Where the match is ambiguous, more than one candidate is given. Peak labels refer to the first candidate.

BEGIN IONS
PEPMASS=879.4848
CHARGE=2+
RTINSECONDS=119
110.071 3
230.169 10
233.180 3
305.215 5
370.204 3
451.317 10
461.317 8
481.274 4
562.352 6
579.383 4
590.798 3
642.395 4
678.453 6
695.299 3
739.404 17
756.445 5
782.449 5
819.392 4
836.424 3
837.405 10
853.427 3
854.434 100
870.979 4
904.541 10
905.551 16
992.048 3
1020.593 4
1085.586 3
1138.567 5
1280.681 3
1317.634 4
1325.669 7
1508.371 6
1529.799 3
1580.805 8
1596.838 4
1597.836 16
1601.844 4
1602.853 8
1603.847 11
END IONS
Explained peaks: 451.317 y(1) +K(+304.21) | 579.383 y(2) +Q | 678.453 y(3) +V | 904.541 y(5) +PE | 461.317 b(1) +(+304.21)-R | 739.404 b(3) +YD | 854.434 b(4) +D | 562.352 y(2)-NH3 | 836.424 b(4)-H2O | 837.405 b(4)-NH3 | 870.979 precursor-NH3 2+ | 305.215 whole tag
Sequence: (+304.21)-RYDDPEVQK(+304.21)
ID confidence: very strong
Molecular formula: C65[13C]14H126N16[15N]4O24; Monoisotopic mass: 1756.9605 Da; Precursor mass error: -3.1 ppm; Source protein: Stress-70 protein, mitochondrial (HSPA9, P38646); Residues: 127-135; Residues whose order the peaks leave open: Y2-D3, P5-E6

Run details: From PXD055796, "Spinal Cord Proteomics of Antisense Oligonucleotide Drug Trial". The sample analysed here came from Homo sapiens. For digestion, trypsin was used. Fragmentation: HCD; instrument: Orbitrap Astral.